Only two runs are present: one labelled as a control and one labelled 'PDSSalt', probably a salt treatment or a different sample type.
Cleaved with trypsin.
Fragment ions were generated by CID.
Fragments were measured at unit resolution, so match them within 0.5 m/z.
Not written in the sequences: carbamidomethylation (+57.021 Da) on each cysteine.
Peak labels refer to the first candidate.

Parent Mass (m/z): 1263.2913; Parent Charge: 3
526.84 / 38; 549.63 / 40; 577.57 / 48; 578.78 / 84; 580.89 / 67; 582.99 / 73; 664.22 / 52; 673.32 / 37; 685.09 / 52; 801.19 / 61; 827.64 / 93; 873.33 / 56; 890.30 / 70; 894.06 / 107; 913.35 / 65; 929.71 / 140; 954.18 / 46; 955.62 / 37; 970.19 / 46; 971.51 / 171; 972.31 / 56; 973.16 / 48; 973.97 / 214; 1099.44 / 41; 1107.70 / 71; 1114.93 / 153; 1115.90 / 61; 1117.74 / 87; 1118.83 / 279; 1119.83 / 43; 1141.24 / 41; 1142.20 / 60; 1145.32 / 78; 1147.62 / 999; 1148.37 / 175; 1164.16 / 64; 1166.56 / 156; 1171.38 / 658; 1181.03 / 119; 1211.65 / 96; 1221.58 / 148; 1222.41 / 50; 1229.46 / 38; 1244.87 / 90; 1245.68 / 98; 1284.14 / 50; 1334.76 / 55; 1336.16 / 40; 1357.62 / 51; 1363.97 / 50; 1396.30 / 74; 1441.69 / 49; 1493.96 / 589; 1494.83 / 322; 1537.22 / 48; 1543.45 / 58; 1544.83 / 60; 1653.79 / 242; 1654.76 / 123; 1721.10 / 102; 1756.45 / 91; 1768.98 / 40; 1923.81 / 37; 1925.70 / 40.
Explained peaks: 1441.69: y13, 1653.79: y15 +PD, 827.64: y15++, 1768.98: y16 +D, 1229.46: y22++, 1493.96: y27++, 1543.45: y28++ +V, 1114.93: y30+++ +EQ, 1147.62: y31+++ +P, 1171.38: y32+++ +A, 1654.76: y15 13C
Ranked matches:
* YIAPEQVPVQFGGLFKEDDPDFTTSDSVTELTIK as its M+1 isotope (confidence 0.55)
Measured neutral mass: 3786.852 Da (M+1 peak)